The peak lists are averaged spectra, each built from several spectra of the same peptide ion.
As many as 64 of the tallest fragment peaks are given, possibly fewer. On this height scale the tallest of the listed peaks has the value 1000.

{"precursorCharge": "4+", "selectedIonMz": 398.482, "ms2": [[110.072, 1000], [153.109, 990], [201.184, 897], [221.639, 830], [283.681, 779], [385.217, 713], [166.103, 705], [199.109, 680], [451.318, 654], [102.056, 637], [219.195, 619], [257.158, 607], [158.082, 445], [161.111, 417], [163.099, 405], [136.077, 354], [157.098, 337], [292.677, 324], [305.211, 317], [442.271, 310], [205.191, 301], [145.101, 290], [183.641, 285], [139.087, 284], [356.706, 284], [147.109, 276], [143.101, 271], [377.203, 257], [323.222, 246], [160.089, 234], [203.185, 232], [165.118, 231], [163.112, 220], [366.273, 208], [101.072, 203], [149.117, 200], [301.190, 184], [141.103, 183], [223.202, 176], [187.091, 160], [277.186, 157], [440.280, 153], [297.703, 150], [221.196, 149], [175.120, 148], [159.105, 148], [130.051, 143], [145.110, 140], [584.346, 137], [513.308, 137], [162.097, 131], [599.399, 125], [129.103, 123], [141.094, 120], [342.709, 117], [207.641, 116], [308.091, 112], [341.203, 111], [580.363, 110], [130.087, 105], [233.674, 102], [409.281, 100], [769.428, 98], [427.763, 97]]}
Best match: [+304.2054]-HAAQGLEEK[+304.2054] (prob. 99%)
Formula: C55[13C]14H115N19[15N]2O21
Intensity explained: 32%
Protein match: Serine/threonine kinase YeaG (yeaG, P0ACY3)
Protein positions: 94-102
Species: Escherichia coli
Interpreted peaks: 110.07 (immonium H), 221.64 (b1++), 385.22 (b5++), 451.32 (y1), 102.06 (immonium E), 257.16 (b2++), 292.68 (b3++), 305.21 (cleaved tag), 442.27 (b1), 356.71 (b4++), 101.07 (immonium Q), 584.35 (b3), 513.31 (b2), 580.36 (y2), 769.43 (b5)

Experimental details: Biological source: Escherichia coli. Fragmentation used: HCD.